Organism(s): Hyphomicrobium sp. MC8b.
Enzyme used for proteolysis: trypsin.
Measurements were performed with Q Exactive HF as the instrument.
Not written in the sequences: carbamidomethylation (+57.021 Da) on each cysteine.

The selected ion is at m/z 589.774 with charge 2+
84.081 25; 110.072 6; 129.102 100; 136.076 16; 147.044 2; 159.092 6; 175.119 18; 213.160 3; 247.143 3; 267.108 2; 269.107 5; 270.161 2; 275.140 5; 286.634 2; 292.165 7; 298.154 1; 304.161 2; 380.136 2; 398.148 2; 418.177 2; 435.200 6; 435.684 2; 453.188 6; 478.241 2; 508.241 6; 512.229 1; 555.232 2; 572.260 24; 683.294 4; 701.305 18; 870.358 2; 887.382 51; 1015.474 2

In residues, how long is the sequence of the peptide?
The peptide has 8 residues.

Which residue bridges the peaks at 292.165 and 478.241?
Measured gap 186.076 versus residue mass 186.079: a match to tryptophan (W).

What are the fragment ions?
{"84.081": "imm(K-NH3)", "110.072": "imm(H)", "136.076": "imm(Y)", "159.092": "imm(W)", "175.119": "y1", "267.108": "int. EH", "269.107": "int. HM", "275.140": "b2-NH3", "286.634": "y4++", "292.165": "b2", "304.161": "y2", "380.136": "int. EHM-H2O", "398.148": "int. EHM", "418.177": "y3-NH3", "435.200": "y3", "435.684": "y6-NH3++", "453.188": "int. WEH", "478.241": "b3", "508.241": "y7++", "555.232": "y4-NH3", "572.260": "y4", "683.294": "y5-H2O", "701.305": "y5", "870.358": "y6-NH3", "887.382": "y6", "1015.474": "y7"}

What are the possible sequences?
YKWEHMER
Est. probability: 0.99
Competing matches: none in contention

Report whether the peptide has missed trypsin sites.
n = 1; after K2.

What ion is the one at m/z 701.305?
At m/z 701.305: y5, corresponding to the last 5 residues (EHMER), charge 1+.